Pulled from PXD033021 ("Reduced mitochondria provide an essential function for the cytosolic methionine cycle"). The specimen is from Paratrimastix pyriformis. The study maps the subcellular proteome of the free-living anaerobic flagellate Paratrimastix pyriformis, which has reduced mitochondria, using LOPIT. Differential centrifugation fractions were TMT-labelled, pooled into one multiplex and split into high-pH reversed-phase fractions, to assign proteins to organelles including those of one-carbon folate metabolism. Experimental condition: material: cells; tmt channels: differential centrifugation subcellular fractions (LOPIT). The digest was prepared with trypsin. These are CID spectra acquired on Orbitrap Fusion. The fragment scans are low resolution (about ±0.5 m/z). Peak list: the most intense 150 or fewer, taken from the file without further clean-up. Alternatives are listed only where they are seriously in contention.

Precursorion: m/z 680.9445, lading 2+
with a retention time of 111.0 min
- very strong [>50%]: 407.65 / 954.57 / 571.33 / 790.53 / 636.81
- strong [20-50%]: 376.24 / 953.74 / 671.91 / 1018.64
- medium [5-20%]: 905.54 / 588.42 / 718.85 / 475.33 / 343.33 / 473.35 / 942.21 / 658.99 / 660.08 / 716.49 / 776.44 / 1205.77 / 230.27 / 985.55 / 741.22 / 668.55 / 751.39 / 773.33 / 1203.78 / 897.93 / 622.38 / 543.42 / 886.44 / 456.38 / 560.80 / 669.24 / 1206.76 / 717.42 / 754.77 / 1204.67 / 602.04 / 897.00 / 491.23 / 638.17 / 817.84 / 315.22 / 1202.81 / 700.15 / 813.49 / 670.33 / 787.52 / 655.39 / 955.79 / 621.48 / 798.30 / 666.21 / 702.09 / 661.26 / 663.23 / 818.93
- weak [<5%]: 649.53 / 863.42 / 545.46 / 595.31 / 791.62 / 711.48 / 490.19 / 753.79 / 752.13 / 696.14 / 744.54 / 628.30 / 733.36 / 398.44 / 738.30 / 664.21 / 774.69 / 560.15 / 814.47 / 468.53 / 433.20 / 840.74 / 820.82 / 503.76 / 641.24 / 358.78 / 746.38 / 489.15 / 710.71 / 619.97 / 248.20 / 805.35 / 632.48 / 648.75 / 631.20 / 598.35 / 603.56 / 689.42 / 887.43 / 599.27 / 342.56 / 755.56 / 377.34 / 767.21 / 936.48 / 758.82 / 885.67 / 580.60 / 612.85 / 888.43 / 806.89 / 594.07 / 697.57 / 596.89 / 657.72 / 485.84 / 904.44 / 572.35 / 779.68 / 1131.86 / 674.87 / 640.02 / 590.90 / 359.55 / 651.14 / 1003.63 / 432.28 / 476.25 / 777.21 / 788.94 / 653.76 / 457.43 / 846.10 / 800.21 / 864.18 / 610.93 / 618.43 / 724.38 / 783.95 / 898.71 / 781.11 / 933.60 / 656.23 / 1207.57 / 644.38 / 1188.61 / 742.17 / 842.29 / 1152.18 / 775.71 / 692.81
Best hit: [+229.1629]-LIDTTLVK[+229.1629] (0.99)
Mods: a TMT 6/10/11-plex tag on the N-terminus and a TMT 6/10/11-plex tag on K8; Chemical formula: C57[13C]8H115N11[15N]2O17; Theoretical neutral mass: 1359.8743 Da; Mass error: +0.1 ppm; Protein: Vam6/Vps39-like protein vacuolar protein sorting-associated protein 39 (PAPYR_5100, A0ABQ8ULC7); Residues: 701-708; Residues the ladder does not order: none
Fragment annotation: [(571.33, "b3"), (790.53, "y5"), (376.24, "y1"), (671.91, "parent-18(2+)"), (1018.64, "y7"), (905.54, "y6"), (588.42, "y3"), (475.33, "y2"), (343.33, "b1"), (985.55, "b7"), (773.33, "b5"), (543.42, "a3"), (886.44, "b6"), (456.38, "b2"), (315.22, "a1"), (791.62, "y5 iso1"), (689.42, "y4"), (887.43, "b6 iso1"), (377.34, "y1 iso1"), (572.35, "b3 iso1"), (476.25, "y2 iso1"), (457.43, "b2 iso1")]